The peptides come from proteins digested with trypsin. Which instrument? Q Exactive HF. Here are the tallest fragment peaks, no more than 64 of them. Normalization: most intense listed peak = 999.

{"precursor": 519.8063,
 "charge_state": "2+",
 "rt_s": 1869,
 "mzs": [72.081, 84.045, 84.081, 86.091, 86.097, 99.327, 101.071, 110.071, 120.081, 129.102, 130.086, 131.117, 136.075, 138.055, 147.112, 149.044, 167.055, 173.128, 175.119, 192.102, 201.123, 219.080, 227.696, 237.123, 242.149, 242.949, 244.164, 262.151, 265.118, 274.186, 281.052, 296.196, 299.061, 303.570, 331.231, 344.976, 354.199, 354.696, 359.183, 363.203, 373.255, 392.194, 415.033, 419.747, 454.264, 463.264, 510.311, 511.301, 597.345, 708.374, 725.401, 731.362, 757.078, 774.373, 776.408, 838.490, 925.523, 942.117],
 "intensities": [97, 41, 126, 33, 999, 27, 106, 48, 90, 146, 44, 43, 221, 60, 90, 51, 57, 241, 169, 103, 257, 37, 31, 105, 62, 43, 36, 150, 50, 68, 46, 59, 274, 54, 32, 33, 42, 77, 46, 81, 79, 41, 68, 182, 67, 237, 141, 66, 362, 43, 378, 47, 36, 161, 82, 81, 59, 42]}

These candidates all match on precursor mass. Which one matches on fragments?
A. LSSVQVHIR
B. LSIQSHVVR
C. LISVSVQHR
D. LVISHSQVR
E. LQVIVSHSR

B = LSIQSHVVR. The matched b and y ions number 6 for A, 12 for B, 5 for C, 4 for D and 5 for E.

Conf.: 0.99
Interpreted peaks: 86.097 is immonium L/I | 725.401 is y6 | 597.345 is y5 | 201.123 is b2 | 173.128 is a2 | 463.264 is y8(2+) | 419.747 is y7(2+) | 175.119 is y1 | 510.311 is y4 | 101.071 is immonium Q | 72.081 is immonium V | 363.203 is y6(2+) | 838.490 is y7 | 373.255 is y3 | 354.696 is y6-NH3(2+) | 274.186 is y2 | 454.264 is y8-H2O(2+) | 511.301 is parent-NH3(2+) | 242.149 is IQ internal | 925.523 is y8 | 296.196 is b3-H2O | 110.071 is immonium H | 708.374 is y6-NH3 | 354.199 is y6-H2O(2+) | 84.045 is immonium Q-NH3